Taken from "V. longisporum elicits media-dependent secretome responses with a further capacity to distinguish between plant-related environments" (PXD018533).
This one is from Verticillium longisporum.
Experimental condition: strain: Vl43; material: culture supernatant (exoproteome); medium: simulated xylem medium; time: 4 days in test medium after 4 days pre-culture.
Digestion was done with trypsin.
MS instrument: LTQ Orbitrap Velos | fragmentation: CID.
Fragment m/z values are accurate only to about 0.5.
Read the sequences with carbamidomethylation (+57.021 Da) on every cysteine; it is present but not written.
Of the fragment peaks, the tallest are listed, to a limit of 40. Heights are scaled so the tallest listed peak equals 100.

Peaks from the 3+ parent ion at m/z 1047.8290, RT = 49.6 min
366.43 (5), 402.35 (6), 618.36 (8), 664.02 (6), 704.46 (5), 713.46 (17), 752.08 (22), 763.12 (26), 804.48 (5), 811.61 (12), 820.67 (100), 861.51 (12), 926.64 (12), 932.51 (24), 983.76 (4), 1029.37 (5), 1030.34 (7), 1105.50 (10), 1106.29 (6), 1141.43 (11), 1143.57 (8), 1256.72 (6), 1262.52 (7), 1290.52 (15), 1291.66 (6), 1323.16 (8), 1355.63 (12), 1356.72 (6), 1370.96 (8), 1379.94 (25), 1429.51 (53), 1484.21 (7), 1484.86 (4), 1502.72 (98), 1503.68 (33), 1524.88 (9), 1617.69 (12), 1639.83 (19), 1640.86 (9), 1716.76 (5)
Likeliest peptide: HFVISCRPDLTVVDPDNEDAGWTDNIR [0.99]
Elemental formula: C135H205N39O46S
Mass error: +1.0 ppm
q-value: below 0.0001
Residues the ladder does not order: H1-F2, S5-T11, P15-D16, E18-D19, T23-D24, N25-I26
Annotation: 402.35 is y3 | 618.36 is y5 | 804.48 is y6 | 861.51 is y7 | 932.51 is y8 | 1290.52 is y11 | 752.08 is y13++ | 1617.69 is y14 | 1716.76 is y15 | 1323.16 is y23++ | 1379.94 is y24++ | 1429.51 is y25++ | 664.02 is b11++ | 713.46 is b12++ | 1524.88 is b13 | 763.12 is b13++ | 1639.83 is b14 | 820.67 is b14++ | 926.64 is b16++ | 983.76 is b17++ | 1105.50 is b19++ | 1141.43 is b20++ | 1262.52 is b22++ | 1484.21 is b26++ | 811.61 is b14-H2O++ | 1502.72 is y13 or y26++ | 1291.66 is y11 iso1 | 1640.86 is b14 iso1